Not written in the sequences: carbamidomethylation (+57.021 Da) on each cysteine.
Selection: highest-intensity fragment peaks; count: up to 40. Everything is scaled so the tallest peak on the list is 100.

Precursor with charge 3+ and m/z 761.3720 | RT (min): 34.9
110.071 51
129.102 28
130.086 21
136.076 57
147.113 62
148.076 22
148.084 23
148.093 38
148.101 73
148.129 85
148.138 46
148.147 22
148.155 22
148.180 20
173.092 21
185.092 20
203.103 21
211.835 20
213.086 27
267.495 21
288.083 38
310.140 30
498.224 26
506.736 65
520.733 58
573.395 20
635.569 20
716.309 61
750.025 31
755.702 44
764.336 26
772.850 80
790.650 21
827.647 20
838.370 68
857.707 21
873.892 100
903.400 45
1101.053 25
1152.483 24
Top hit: ELRTECNHYNNIMALYLK [90%]
Chemical formula: C99H156N28O30S2
Theoretical neutral mass: 2281.0984 Da
Explained intensity: 46%
Species: Homo sapiens
Precursor neutral mass: 2281.094 Da
Matched peaks: [(110.071, "imm H"), (129.102, "y_1-18"), (130.086, "y_1-17"), (136.076, "imm Y"), (147.113, "y_1"), (520.733, "b_8^2+"), (716.309, "b_11^2+"), (755.702, "parent-17^3+"), (764.336, "b_12-17^2+"), (772.850, "b_12^2+"), (838.370, "b_13^2+"), (873.892, "b_14^2+"), (903.400, "b_7")]

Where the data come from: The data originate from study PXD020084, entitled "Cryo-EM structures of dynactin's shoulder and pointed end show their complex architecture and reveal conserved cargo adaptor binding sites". The sample analysed here came from Homo sapiens. Sample details: run type: fraction series; material: purified dynactin complex from brain; treatment: BS3 crosslinking; dose: 1.5 mM BS3; time: 2 hours crosslinking at 4 °C; extract: peptide size exclusion crosslink enrichment; fraction: SEC fraction 10. Digestion protease: trypsin. Data acquired on Orbitrap Fusion Lumos.